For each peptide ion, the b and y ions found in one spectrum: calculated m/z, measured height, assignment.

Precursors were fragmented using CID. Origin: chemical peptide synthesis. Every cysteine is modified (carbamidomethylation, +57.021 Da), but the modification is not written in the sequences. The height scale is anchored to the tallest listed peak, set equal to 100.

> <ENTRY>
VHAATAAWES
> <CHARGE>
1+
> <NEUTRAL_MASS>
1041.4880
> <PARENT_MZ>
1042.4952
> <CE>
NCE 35
mass/charge         relative abundance  Annotation
===========================================================
308.172             1                   b3
379.209             2                   b4
421.172             1                   y3
480.257             3                   b5
551.294             15                  b6
622.331             36                  b7
664.294             1                   y6
735.331             2                   y7
806.368             4                   y8
808.410             70                  b8
937.453             100                 b9
943.427             2                   y9
$$$$

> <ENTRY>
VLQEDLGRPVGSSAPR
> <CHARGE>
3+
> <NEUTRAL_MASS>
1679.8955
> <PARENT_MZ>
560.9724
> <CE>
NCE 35
mass/charge         relative abundance  Annotation
===========================================================
175.119             1                   y1
213.160             6                   b2
341.218             6                   b3
343.209             2                   y3
385.711             14                  y8(2+)
430.241             3                   y4
456.251             39                  b8(2+)
463.762             11                  y9(2+)
470.261             5                   b4
492.273             40                  y10(2+)
504.777             5                   b9(2+)
517.273             6                   y5
548.815             24                  y11(2+)
554.311             29                  b10(2+)
574.294             10                  y6
582.822             1                   b11(2+)
585.288             4                   b5
606.328             19                  y12(2+)
626.338             3                   b12(2+)
669.854             2                   b13(2+)
670.849             53                  y13(2+)
673.363             3                   y7
698.372             21                  b6
705.373             2                   b14(2+)
734.879             100                 y14(2+)
753.899             2                   b15(2+)
755.393             19                  b7
770.416             20                  y8
791.421             12                  y15(2+)
911.495             10                  b8
$$$$

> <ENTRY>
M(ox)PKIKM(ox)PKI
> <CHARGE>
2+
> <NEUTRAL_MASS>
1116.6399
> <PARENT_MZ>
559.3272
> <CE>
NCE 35
mass/charge         relative abundance  Annotation
===========================================================
243.641             7                   b4(2+)
245.095             7                   b2
260.197             7                   y2
357.250             15                  y3
373.190             7                   b3
429.732             7                   b7(2+)
437.283             78                  y7(2+)
486.274             26                  b4
493.780             100                 b8(2+)
504.285             22                  y4
614.369             15                  b5
632.380             15                  y5
745.464             19                  y6
761.405             4                   b6
858.458             11                  b7
873.559             11                  y7
$$$$

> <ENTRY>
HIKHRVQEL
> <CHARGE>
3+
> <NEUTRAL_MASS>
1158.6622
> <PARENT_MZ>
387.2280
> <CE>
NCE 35
mass/charge         relative abundance  Annotation
===========================================================
132.102             7                   y1
251.150             15                  b2
261.145             1                   y2
322.690             1                   y5(2+)
336.706             6                   b5(2+)
379.245             4                   b3
450.270             27                  b7(2+)
455.267             9                   y7(2+)
511.809             11                  y8(2+)
514.791             100                 b8(2+)
516.304             10                  b4
644.373             4                   y5
781.432             2                   y6
$$$$

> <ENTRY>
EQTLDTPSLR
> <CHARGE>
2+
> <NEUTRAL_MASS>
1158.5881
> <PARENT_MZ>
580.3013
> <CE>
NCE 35
mass/charge         relative abundance  Annotation
===========================================================
175.119             2                   y1
258.108             8                   b2
288.203             2                   y2
359.156             2                   b3
375.235             3                   y3
451.751             11                  y8(2+)
472.240             94                  b4
515.780             3                   y9(2+)
573.336             56                  y5
688.315             100                 b6
801.446             17                  y7
902.494             27                  y8
985.484             1                   b9
$$$$

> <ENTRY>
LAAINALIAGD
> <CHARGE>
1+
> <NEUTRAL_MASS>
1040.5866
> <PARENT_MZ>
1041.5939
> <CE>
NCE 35
mass/charge         relative abundance  Annotation
===========================================================
369.250             4                   b4
483.293             4                   b5
554.330             25                  b6
559.309             6                   y6
667.414             50                  b7
673.352             7                   y7
780.498             100                 b8
851.535             99                  b9
857.473             2                   y9
908.556             98                  b10
928.510             5                   y10
$$$$

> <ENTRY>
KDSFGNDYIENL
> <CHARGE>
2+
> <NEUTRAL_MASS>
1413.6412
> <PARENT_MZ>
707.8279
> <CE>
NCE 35
mass/charge         relative abundance  Annotation
===========================================================
244.129             7                   b2
246.145             16                  y2
325.151             1                   b6(2+)
331.161             4                   b3
375.187             19                  y3
464.196             2                   b8(2+)
478.230             8                   b4
488.271             14                  y4
520.738             2                   b9(2+)
535.251             5                   b5
585.259             33                  b10(2+)
642.281             100                 b11(2+)
649.294             8                   b6
651.335             32                  y5
764.321             15                  b7
766.362             6                   y6
880.405             3                   y7
927.384             23                  b8
937.426             8                   y8
1040.468            84                  b9
1084.495            7                   y9
1169.511            57                  b10
1171.527            6                   y10
1283.554            6                   b11
1286.554            3                   y11
$$$$

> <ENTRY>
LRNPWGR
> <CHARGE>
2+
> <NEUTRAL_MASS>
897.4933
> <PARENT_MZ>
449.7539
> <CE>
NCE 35
mass/charge         relative abundance  Annotation
===========================================================
175.119             17                  y1
232.140             8                   y2
258.140             3                   y4(2+)
270.192             28                  b2
315.161             3                   y5(2+)
334.187             2                   b5(2+)
362.698             3                   b6(2+)
384.235             49                  b3
393.212             15                  y6(2+)
418.220             9                   y3
481.288             3                   b4
515.273             91                  y4
629.315             100                 y5
667.367             33                  b5
724.389             37                  b6
$$$$

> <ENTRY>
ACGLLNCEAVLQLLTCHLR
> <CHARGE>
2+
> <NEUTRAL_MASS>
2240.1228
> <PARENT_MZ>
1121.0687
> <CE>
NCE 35
mass/charge         relative abundance  Annotation
===========================================================
402.181             3                   b4
425.262             10                  y3
515.265             4                   b5
585.293             23                  y4
629.308             3                   b6
662.382             1                   y11(2+)
686.340             56                  y5
726.903             2                   y12(2+)
789.338             4                   b7
799.424             54                  y6
806.919             1                   y13(2+)
863.940             17                  y14(2+)
912.508             62                  y7
918.381             3                   b8
920.482             19                  y15(2+)
977.024             8                   y16(2+)
989.418             7                   b9
1005.535            24                  y17(2+)
1034.013            1                   b18(2+)
1040.567            66                  y8
1085.550            10                  y18(2+)
1088.486            19                  b10
1153.651            100                 y9
1201.570            12                  b11
1252.719            34                  y10
1323.757            33                  y11
1329.629            12                  b12
1442.713            12                  b13
1452.799            20                  y12
1555.797            7                   b14
1612.830            19                  y13
1656.845            3                   b15
1726.873            22                  y14
1839.957            5                   y15
1953.934            3                   b17
$$$$

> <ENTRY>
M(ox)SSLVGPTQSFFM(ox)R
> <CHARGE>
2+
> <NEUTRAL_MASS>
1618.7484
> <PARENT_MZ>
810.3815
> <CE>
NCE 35
mass/charge         relative abundance  Annotation
===========================================================
235.075             2                   b2
322.154             3                   y2
435.191             5                   b4
469.223             4                   y3
534.259             18                  b5
543.755             2                   y9(2+)
591.281             3                   b6
593.290             2                   y10(2+)
616.291             3                   y4
688.333             2                   b7
693.348             4                   y12(2+)
703.323             9                   y5
736.864             8                   y13(2+)
789.381             5                   b8
831.382             3                   y6
917.440             3                   b9
1004.472            3                   b10
1029.482            22                  y8
1086.504            100                 y9
1151.540            2                   b11
1185.572            19                  y10
1298.656            4                   y11
1385.688            1                   y12
1445.644            2                   b13
$$$$